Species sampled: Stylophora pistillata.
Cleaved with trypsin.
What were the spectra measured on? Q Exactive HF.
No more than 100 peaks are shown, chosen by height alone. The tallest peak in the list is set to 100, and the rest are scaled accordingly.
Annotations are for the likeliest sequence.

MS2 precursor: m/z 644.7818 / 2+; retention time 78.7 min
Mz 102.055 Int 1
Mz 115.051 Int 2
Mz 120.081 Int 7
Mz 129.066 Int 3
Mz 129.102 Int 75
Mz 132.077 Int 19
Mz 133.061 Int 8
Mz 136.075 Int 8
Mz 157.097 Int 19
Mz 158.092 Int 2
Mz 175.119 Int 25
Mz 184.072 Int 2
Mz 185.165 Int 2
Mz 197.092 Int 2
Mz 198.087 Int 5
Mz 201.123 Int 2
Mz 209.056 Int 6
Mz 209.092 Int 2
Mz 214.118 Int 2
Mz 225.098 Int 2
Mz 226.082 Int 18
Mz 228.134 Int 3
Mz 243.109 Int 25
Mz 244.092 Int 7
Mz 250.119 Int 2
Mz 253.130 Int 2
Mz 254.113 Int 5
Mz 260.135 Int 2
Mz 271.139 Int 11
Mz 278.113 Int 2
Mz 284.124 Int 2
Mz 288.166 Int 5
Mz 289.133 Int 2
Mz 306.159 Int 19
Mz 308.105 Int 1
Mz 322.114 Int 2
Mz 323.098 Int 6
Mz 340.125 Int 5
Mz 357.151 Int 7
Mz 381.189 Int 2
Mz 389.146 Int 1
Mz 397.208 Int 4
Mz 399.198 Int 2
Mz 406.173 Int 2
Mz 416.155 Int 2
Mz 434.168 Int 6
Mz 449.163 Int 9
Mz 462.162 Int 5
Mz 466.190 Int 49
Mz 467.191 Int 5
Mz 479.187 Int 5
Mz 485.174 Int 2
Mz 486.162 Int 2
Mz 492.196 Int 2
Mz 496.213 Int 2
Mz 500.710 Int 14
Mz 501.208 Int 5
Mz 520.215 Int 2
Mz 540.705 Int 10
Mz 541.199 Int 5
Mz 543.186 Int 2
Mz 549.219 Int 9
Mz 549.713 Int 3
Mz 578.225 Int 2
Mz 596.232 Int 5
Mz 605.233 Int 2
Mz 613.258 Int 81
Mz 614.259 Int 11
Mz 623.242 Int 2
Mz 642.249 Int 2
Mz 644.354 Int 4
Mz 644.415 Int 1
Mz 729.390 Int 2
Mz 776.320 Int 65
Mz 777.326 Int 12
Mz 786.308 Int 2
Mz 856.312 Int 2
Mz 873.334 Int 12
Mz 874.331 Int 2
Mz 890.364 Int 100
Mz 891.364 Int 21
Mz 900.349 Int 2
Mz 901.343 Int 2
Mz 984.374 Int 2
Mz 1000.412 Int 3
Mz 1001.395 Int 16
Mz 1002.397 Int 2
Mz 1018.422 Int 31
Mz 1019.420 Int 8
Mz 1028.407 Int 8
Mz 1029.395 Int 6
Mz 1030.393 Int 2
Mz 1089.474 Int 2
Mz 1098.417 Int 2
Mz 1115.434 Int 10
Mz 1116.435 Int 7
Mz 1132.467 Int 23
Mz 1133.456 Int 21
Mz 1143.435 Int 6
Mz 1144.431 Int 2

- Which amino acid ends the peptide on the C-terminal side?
  Arginine, symbol R.

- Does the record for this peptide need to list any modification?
  Yes (carbamidomethylation on C8).

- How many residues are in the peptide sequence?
  Peptide length = 10 residues.

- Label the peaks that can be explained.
  y1 +R (175.119) | y2 +M (306.159) | y3 +C[Carbamidomethyl] (466.190) | y4 +F (613.258) | y5 +Y (776.320) | y6 +N (890.364) | y7 +Q (1018.422) | y8 +N (1132.467) | b2 +GV (157.097) | b3 +N (271.139) | b4 +Q (399.198) | y1-17 (158.092) | y2-17 (289.133) | y3-17 (449.163) | y4-17 (596.232) | y6-17 (873.334) | y7-17 (1001.395) | y8-17 (1115.434) | b3-18 (253.130) | b3-17 (254.113) | b4-18 (381.189) | b5-17 (496.213) | a2 (129.102) | internal VN (214.118) | internal NQ (243.109) | internal NY-28 (250.119) | internal NY (278.113) | internal FC[Carbamidomethyl] (308.105) | internal NQN (357.151) | internal QNY (406.173) | internal NQNY (520.215) | immonium F (120.081) | immonium Y (136.075) | y3 isotope (467.191) | y4 isotope (614.259) | y5 isotope (777.326) | y6-17 isotope (874.331) | y6 isotope (891.364) | y7-17 isotope (1002.397) | y7 isotope (1019.420) | y8-17 isotope (1116.435)

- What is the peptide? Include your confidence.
  GVNQNYFC[Carbamidomethyl]MR (near certain)

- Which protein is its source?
  Hemicentin-1 (HMCN1, A0A2B4SKM3), residues 155 to 164.